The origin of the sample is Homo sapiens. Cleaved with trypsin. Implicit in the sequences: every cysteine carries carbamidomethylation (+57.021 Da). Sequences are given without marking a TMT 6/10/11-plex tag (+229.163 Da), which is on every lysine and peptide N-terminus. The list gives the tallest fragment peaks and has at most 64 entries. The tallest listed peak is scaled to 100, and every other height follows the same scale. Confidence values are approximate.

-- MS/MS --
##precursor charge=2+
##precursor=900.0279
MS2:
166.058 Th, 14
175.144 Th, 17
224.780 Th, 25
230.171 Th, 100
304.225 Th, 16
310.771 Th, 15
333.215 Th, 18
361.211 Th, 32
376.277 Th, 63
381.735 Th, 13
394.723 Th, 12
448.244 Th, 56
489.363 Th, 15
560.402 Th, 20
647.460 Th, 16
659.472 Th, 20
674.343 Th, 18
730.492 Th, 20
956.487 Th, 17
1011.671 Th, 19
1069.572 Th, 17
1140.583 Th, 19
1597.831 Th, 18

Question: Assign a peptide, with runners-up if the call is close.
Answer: MSPENPALAVAIK
Estimated probability: 0.99

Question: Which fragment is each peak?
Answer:
376.277,y1
489.363,y2
560.402,y3
659.472,y4
730.492,y5
1011.671,y8
361.211,b1
448.244,b2
674.343,b4
956.487,b7
1069.572,b8
1140.583,b9
333.215,a1
230.171,tag ion